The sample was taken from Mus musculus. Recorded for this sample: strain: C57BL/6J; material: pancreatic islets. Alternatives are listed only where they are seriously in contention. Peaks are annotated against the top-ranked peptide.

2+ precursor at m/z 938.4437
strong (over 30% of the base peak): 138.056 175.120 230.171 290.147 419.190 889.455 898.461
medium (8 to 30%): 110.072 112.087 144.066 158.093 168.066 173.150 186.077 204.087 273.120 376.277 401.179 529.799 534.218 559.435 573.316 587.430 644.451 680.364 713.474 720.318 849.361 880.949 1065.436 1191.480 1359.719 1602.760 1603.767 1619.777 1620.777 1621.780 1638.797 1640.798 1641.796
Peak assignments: 175.120 [y1+] | 290.147 [y2+] | 419.190 [y3+] | 534.218 [y4+] | 720.318 [y6+] | 849.361 [y7+] | 1065.436 [y9+] | 587.430 [b1+] | 644.451 [b2+] | 158.093 [y1-NH3+] | 273.120 [y2-NH3+] | 401.179 [y3-H2O+] | 1191.480 [y11-H3PO4+] | 713.474 [b3-H3PO4+] | 529.799 [b6-H3PO4++] | 573.316 [b7-H3PO4++] | 1359.719 [b9-H3PO4+] | 680.364 [b9-H3PO4++] | 559.435 [a1+] | 889.455 [prec-H3PO4++] | 112.087 [immonium R-NH3] | 230.171 [whole tag]
Candidate peptides:
  [TMT6plex]-K[TMT6plex]GS[Phospho]SEESVDEDR - 95%
PTMs: a TMT 6/10/11-plex tag on the N-terminus, a TMT 6/10/11-plex tag on K1 and phosphorylation on S3
Elemental formula: C67[13C]8H125N18[15N]2O33P
Mass error: +3.4 ppm
Explained intensity: 69%
Cleavages seen: 9 of 11
From protein: Ankyrin-2 (Ank2, Q8C8R3)
Position in protein: 1697-1708
Species: Mus musculus
Stretches of unproven order: S4-E5, S7-V8